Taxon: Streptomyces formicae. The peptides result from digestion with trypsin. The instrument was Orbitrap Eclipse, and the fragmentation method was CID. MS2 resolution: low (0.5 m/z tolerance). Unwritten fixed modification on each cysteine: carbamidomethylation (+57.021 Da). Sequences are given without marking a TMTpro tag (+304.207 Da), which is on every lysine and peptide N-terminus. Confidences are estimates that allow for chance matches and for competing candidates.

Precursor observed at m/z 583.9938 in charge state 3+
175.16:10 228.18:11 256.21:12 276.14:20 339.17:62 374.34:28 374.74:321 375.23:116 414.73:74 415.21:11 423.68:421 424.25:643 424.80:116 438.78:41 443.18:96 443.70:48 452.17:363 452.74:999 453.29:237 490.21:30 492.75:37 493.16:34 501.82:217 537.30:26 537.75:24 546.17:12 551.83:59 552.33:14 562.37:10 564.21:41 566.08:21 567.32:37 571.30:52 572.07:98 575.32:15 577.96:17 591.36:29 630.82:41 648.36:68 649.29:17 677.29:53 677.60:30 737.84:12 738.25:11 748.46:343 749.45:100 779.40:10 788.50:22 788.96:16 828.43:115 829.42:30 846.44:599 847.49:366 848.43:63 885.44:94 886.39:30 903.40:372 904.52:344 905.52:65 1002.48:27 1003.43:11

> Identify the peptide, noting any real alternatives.
STALAVGPTGTDVTR (confidence 99%)

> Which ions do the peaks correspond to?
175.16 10 y1
228.18 11 ?
256.21 12 ?
276.14 20 ?
339.17 62 ?
374.34 28 ?
374.74 321 b5²⁺ or y7²⁺
375.23 116 y3
414.73 74 y8-H2O²⁺
415.21 11 ?
423.68 421 y8²⁺
424.25 643 ?
424.80 116 ?
438.78 41 ?
443.18 96 y9-H2O²⁺
443.70 48 ?
452.17 363 y9²⁺
452.74 999 ?
453.29 237 ?
490.21 30 y4
492.75 37 ?
493.16 34 ?
501.82 217 ?
537.30 26 y11²⁺
537.75 24 ?
546.17 12 ?
551.83 59 b9²⁺
552.33 14 ?
562.37 10 ?
564.21 41 b3
566.08 21 ?
567.32 37 ?
571.30 52 b10-H2O²⁺
572.07 98 ?
575.32 15 ?
577.96 17 ?
591.36 29 y5
630.82 41 b11²⁺
648.36 68 y6
649.29 17 y6 13C
677.29 53 b4
677.60 30 ?
737.84 12 ?
738.25 11 ?
748.46 343 b5
749.45 100 ?
779.40 10 ?
788.50 22 b14²⁺
788.96 16 ?
828.43 115 y8-H2O
829.42 30 ?
846.44 599 y8
847.49 366 ?
848.43 63 ?
885.44 94 y9-H2O
886.39 30 ?
903.40 372 y9
904.52 344 ?
905.52 65 ?
1002.48 27 y10
1003.43 11 y10 13C